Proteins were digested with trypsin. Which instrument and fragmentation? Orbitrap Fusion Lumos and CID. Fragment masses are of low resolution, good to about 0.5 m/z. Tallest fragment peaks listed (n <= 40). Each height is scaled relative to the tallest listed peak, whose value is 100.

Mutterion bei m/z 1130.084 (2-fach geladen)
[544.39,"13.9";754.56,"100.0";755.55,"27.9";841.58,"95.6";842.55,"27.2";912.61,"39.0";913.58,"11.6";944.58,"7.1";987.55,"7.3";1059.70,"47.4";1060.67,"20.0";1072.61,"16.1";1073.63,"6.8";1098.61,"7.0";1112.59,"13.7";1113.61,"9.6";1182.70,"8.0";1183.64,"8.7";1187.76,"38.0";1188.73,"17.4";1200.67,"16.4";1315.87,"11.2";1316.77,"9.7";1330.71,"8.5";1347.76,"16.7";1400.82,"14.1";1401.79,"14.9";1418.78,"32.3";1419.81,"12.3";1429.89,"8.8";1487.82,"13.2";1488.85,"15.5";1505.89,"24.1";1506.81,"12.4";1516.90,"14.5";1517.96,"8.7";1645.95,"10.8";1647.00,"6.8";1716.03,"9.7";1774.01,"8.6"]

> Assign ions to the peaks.
544.39 -> y4; 754.56 -> y6; 841.58 -> y7; 912.61 -> y8; 1059.70 -> y9; 1187.76 -> y11; 1315.87 -> y12; 1429.89 -> y13; 1516.90 -> y14; 1645.95 -> y15; 1774.01 -> y16; 944.58 -> b9; 1072.61 -> b10; 1200.67 -> b12; 1347.76 -> b13; 1418.78 -> b14; 1505.89 -> b15; 1716.03 -> b17; 1112.59 -> b11-NH3; 1182.70 -> b12-H2O; 1183.64 -> b12-NH3; 1330.71 -> b13-NH3; 1400.82 -> b14-H2O; 1401.79 -> b14-NH3; 1487.82 -> b15-H2O; 1488.85 -> b15-NH3; 755.55 -> y6 13C; 842.55 -> y7 13C; 913.58 -> y8 13C; 1060.67 -> y9 13C; 1113.61 -> b11-NH3 13C; 1188.73 -> y11 13C; 1316.77 -> y12 13C; 1419.81 -> b14 13C; 1506.81 -> b15 13C; 1517.96 -> y14 13C; 1647.00 -> y15 13C

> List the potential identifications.
LSTAIQESNQGAFASPIQLQR
Assignment confidence: 99%

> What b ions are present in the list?
b9, b10, b12, b13, b14, b15 and b17.

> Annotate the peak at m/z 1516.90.
What appears at m/z 1516.90 is y14, namely the last 14 residues (SNQGAFASPIQLQR), charge 1+.

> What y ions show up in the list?
y4, y6, y7, y8, y9, y11, y12, y13, y14, y15 and y16.